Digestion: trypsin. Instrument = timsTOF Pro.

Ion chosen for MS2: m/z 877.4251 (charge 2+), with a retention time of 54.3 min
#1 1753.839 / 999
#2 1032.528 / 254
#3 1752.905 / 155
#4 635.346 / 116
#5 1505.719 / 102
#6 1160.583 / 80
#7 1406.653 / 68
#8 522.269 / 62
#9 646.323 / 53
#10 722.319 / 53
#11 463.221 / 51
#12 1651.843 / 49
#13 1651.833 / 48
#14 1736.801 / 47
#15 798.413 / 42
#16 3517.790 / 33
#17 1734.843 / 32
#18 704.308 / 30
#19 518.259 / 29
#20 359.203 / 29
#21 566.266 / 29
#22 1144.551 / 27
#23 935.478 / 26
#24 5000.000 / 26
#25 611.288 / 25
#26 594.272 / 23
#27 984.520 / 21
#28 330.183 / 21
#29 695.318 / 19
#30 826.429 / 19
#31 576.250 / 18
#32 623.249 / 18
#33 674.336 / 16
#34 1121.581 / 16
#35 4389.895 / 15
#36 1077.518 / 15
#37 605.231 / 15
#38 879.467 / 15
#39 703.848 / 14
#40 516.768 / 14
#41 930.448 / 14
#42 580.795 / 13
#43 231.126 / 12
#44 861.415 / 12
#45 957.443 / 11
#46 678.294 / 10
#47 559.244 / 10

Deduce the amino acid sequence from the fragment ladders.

For precursor m/z 877.4251 and charge 2+: neutral mass 1752.836 Da.

y series from the C-terminal end, starting value H2O + H+ (19.018):
y ion 359.203: +340.185 = a gap (residues unknown)
y ion 522.269: +163.066 = Y
y ion 635.346: +113.077 = L/I
y ion 798.413: +163.067 = Y
y ion 935.478: +137.065 = H
y ion 1032.528: +97.050 = P
y ion 1160.583: +128.055 = Q
y ion 1406.653: +246.070 = tentatively D + M, order unknown
y ion 1505.719: +99.066 = V
From the last y ion to the whole peptide (MH+): 248.12 = tentatively F + T, order unknown

From a start of one proton (1.007), the b ions read from the N-terminal end:
b ion 463.221: +462.214 = a gap (residues unknown)
b ion 722.319: +259.098 = tentatively C(+57.02) + V, or M + Q, order unknown

Across the two ladders, b 463.221 to the complement of y 1406.653: 115.02 = D
Across the two ladders, b 463.221 to the complement of y 1160.583: 131.05 = M

So far the sequence reads [248.12 Da]VDMQPHYLY[340.185 Da], with masses in place of the unread parts. Read L as L or I.

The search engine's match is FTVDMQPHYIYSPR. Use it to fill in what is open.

248.12 = FT (calculated 248.116)
340.185 = SPR (calculated 340.186)
Whole peptide: calculated 1752.829 Da, measured 1752.836.

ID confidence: 0.99
Annotation:
ion	m/z
prec	1753.839
y8	1032.528
y5	635.346
y12	1505.719
y9	1160.583
y11	1406.653
y4	522.269
y10^2	646.323
b6	722.319
b4	463.221
y6	798.413
b6-18	704.308
y3	359.203
y7	935.478
b3-18	330.183
y11-17^2	695.318
b5-18	576.250
y8^2	516.768
y9^2	580.795